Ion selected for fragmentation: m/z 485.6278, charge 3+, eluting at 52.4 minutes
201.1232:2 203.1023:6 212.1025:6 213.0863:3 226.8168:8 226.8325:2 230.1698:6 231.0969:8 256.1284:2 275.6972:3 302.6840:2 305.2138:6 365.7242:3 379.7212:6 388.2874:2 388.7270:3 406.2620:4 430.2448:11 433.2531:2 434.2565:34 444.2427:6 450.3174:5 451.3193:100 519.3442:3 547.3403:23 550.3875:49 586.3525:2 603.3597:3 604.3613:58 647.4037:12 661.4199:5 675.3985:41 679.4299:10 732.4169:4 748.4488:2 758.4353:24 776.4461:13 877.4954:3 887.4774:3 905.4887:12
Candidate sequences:
1) [+304.2071]-ELGATEVK[+304.2071], 99%
Theoretical neutral mass: 1453.8637 Da
Share of listed intensity explained: 85%
Bonds covered: 7 of 7
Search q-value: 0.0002
Taxon: Bdellovibrio bacteriovorus
Precursor neutral mass: 1453.862 Da
Order not fixed by the main ion series: none
Annotation: 203.1023 int. TE-CO, 213.0863 int. TE-H2O, 231.0969 int. TE, 275.6972 y2++, 305.2138 whole tag, 406.2620 a1, 434.2565 b1, 451.3193 y1, 519.3442 a2, 547.3403 b2, 550.3875 y2, 586.3525 b3-H2O, 604.3613 b3, 647.4037 a4, 661.4199 y3-H2O, 675.3985 b4, 679.4299 y3, 748.4488 a5, 758.4353 b5-H2O, 776.4461 b5, 877.4954 a6, 887.4774 b6-H2O, 905.4887 b6

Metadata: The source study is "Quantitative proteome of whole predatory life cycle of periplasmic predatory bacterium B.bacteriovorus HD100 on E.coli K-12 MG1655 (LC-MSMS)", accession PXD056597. Biological source: Bdellovibrio bacteriovorus HD100. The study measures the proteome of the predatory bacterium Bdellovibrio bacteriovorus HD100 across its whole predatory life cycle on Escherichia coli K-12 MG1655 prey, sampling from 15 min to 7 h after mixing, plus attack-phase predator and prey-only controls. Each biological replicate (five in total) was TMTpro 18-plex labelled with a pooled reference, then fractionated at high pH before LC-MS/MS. Sample details: strain: HD100 and K-12 MG1655; material: cell pellet; genotype: wild type; medium: Ca/HEPES buffer. Proteins were cut into peptides with trypsin. The measurements were made on Orbitrap Fusion Lumos.